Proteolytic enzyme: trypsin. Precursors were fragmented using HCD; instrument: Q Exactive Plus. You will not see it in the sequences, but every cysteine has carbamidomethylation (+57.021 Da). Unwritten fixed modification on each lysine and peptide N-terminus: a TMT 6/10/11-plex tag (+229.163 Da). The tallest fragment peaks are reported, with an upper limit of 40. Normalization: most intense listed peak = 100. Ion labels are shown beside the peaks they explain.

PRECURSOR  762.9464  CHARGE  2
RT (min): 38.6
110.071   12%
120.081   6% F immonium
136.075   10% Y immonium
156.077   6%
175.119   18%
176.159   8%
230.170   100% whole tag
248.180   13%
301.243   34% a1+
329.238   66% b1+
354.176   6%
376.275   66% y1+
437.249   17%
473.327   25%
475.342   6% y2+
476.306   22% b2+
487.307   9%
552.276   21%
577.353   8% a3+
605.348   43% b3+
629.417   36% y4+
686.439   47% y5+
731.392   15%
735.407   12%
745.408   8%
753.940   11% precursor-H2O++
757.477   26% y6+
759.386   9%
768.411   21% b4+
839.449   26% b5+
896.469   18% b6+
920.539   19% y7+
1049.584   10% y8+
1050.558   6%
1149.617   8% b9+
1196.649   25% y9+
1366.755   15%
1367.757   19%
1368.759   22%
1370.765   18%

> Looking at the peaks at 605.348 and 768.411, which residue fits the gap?
Delta = 163.063; match: tyrosine (Y) (residue mass 163.063).

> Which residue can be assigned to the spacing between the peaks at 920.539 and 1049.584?
The gap comes to 129.045. The residue that fits is glutamate (E), residue mass 129.043.

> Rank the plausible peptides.
VFEYAGPGVK (0.99)

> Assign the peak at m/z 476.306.
m/z 476.306, ion b2+, the first 2 residues (VF), charge 1+.

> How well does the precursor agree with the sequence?
The expected m/z is 762.9450, making the error +1.9 ppm.

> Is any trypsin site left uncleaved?
The peptide contains none.